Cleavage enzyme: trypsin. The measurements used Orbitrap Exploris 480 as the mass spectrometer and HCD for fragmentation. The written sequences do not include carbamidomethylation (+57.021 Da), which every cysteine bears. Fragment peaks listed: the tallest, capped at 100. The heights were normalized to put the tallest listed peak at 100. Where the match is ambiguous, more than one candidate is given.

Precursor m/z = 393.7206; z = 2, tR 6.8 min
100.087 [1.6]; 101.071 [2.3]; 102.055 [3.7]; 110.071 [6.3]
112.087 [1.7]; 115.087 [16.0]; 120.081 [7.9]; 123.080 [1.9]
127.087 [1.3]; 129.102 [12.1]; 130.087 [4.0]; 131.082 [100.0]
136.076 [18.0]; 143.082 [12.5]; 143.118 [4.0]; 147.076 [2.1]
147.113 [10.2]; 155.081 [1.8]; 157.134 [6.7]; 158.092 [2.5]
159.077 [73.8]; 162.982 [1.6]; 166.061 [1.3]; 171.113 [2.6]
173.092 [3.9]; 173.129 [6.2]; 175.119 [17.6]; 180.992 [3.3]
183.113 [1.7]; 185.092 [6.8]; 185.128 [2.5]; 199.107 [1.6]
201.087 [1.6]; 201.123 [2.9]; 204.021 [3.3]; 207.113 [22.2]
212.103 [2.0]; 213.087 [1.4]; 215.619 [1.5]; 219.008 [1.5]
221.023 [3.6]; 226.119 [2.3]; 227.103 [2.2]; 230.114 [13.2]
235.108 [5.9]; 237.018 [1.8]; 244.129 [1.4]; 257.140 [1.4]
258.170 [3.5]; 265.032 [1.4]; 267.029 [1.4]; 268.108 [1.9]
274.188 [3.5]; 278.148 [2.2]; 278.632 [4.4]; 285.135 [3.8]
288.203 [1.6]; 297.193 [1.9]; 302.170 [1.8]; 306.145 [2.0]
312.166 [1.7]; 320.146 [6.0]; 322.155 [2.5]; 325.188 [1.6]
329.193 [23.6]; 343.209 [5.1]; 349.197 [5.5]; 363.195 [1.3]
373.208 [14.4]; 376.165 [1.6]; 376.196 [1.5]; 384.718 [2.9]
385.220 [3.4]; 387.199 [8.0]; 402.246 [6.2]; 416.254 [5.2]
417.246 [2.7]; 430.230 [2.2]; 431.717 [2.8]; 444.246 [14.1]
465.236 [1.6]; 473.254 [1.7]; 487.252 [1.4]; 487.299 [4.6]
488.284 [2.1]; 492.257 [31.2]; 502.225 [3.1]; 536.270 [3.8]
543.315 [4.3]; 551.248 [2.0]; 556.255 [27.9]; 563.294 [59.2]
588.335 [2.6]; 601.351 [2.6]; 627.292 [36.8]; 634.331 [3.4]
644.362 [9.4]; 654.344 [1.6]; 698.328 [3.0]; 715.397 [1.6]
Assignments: [(147.11, "y1 +K"), (373.21, "y3 +PE"), (444.25, "y4 +A"), (543.32, "y5 +V"), (644.36, "y6 +T"), (715.40, "y7 +A"), (143.08, "b2 +AA"), (244.13, "b3 +T"), (129.10, "y1-H2O"), (130.09, "y1-NH3"), (349.20, "y7-H2O^2"), (226.12, "b3-H2O"), (325.19, "b4-H2O"), (115.09, "a2"), (384.72, "prec-H2O^2"), (102.06, "Imm-E")]
Top hit: AATVAPEK
Posterior probability: 0.90
Mods: none
Chemical formula: C34H59N9O12
Calculated mass: 785.4283 Da
Mass error: -2.1 ppm
Matched intensity: 15%
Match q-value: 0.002
Observed mass: 785.427 Da
Stretches of unproven order: P6-E7